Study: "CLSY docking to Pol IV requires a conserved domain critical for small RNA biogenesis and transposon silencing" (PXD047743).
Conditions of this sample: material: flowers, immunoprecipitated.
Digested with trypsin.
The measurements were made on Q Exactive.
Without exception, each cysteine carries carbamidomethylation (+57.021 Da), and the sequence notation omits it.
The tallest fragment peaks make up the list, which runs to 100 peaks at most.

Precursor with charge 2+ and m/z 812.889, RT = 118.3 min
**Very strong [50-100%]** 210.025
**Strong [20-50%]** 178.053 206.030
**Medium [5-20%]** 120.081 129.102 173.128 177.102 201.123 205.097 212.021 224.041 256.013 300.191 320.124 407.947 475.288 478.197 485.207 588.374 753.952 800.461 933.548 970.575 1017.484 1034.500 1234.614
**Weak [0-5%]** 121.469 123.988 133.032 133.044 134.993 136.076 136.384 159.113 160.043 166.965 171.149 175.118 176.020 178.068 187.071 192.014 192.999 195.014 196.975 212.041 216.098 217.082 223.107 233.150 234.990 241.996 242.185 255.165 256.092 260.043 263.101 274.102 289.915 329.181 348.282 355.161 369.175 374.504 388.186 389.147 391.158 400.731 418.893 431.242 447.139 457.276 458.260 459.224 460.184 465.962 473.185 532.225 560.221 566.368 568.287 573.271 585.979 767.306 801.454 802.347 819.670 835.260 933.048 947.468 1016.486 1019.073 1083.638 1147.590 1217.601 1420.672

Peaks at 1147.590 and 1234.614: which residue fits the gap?
Observed difference: 87.024. Matching residue: serine (S). Residue mass: 87.032.

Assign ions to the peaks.
m/z 233.150: y2
m/z 475.288: y4
m/z 588.374: y5
m/z 947.468: y8
m/z 1034.500: y9
m/z 1147.590: y10
m/z 1234.614: y11
m/z 1420.672: y13
m/z 205.097: b2
m/z 320.124: b3
m/z 391.158: b4
m/z 478.197: b5
m/z 329.181: y3-H2O
m/z 457.276: y4-H2O
m/z 458.260: y4-NH3
m/z 1016.486: y9-H2O
m/z 1017.484: y9-NH3
m/z 1217.601: y11-NH3
m/z 460.184: b5-H2O
m/z 573.271: b6-H2O
m/z 177.102: a2
m/z 256.092: int DAS-H2O
m/z 274.102: int DAS
m/z 447.139: int SEDD
m/z 473.185: int EDDI
m/z 120.081: imm. F

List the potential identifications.
GFDASLSEDDIKNTL (confidence 99%)

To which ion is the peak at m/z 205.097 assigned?
m/z 205.097: b2, the first 2 residues (GF), charge 1+.

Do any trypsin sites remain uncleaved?
The missed-cleavage count is 1, with no cut after K12.

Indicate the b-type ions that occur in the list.
b2, b3, b4 and b5.

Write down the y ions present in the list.
y2, y4, y5, y8, y9, y10, y11 and y13.